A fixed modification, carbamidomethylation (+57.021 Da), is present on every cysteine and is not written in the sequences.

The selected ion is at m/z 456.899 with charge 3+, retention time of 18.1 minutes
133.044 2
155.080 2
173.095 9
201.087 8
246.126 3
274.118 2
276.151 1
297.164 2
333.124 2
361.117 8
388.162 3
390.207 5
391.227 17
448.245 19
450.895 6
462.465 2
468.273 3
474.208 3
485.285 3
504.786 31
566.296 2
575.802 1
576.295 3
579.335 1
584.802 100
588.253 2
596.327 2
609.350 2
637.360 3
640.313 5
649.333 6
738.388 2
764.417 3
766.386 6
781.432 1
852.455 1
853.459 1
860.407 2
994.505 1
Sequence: AECLNPAQPGRR - 99%
Chemical formula: C55H93N21O18S | Bond coverage: 6 of 11 | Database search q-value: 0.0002 | Neutral mass: 1367.675 Da | Order taken from the database: P6-Q8, P9-R12
Annotation: y4 = 485.285, y7 = 781.432, y7²⁺ = 391.227, y8²⁺ = 448.245, y9²⁺ = 504.786, y10²⁺ = 584.802, y10³⁺ = 390.207, y11²⁺ = 649.333, b2 = 201.087, b3 = 361.117, b4 = 474.208, b5 = 588.253, y4-NH3 = 468.273, y5-NH3 = 596.327, y7-NH3 = 764.417, y10-NH3²⁺ = 576.295, y11-H2O²⁺ = 640.313, a2 = 173.095, a3 = 333.124, parent-H2O³⁺ = 450.895, int. PG = 155.080, int. CLN = 388.162, imm C(cam) = 133.044

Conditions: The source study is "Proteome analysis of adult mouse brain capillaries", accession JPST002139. Organism: Mus musculus. Enzyme used for proteolysis: trypsin. Instrument = TripleTOF 5600.